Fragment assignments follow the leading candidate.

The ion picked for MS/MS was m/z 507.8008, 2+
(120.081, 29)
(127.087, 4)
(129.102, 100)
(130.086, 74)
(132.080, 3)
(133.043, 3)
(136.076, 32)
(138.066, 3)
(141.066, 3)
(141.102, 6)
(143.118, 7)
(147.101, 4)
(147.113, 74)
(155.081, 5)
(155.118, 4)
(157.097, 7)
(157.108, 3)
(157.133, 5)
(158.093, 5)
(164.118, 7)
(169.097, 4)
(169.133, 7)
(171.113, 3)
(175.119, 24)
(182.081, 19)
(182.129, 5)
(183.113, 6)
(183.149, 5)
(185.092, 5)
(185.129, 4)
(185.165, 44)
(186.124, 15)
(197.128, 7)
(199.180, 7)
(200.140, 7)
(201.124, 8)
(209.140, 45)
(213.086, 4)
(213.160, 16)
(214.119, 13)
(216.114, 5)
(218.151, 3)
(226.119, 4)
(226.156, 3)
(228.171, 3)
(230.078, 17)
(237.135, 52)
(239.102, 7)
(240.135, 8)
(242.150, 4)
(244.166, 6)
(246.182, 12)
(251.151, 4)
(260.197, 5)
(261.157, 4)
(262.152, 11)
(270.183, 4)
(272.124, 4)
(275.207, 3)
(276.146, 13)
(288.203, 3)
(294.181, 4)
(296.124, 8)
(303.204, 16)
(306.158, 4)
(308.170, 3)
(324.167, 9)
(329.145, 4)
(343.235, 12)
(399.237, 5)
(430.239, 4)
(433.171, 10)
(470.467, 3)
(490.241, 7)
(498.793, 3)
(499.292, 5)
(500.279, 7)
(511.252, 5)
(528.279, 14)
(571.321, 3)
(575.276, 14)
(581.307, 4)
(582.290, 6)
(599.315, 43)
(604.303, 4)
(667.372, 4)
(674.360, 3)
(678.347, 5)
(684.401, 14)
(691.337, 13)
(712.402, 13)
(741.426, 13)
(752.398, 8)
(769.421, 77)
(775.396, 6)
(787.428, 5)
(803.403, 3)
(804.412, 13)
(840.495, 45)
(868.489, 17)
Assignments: 129.102 [y1-H2O] | 130.086 [y1-NH3] | 147.113 [y1] | 228.171 [y2-H2O] | 242.150 [int. ALG] | 244.166 [y5++] | 246.182 [y2] | 270.183 [int. LGV] | 303.204 [y3] | 399.237 [b3] | 498.793 [precursor-H2O++] | 499.292 [precursor-NH3++] | 511.252 [b4-NH3] | 528.279 [b4] | 571.321 [a5] | 581.307 [b5-H2O] | 582.290 [b5-NH3] | 599.315 [b5] | 684.401 [a6] | 712.402 [b6] | 741.426 [a7] | 752.398 [b7-NH3] | 769.421 [b7] | 840.495 [a8] | 868.489 [b8]
Peptide candidates: {"RLEEALGVK": "99%"}
Formula: C44H79N13O14
Calculated mass: 1013.5869 Da
Precursor mass error: +0.1 ppm
Backbone bonds with an ion: 6 of 8

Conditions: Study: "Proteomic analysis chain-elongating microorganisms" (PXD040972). Conditions of this sample: organism: Clostridium kluyveri-dominated enrichment culture; material: cell pellet; medium: mineral medium. The sample was digested using trypsin. Recorded with HCD fragmentation (instrument: Q Exactive).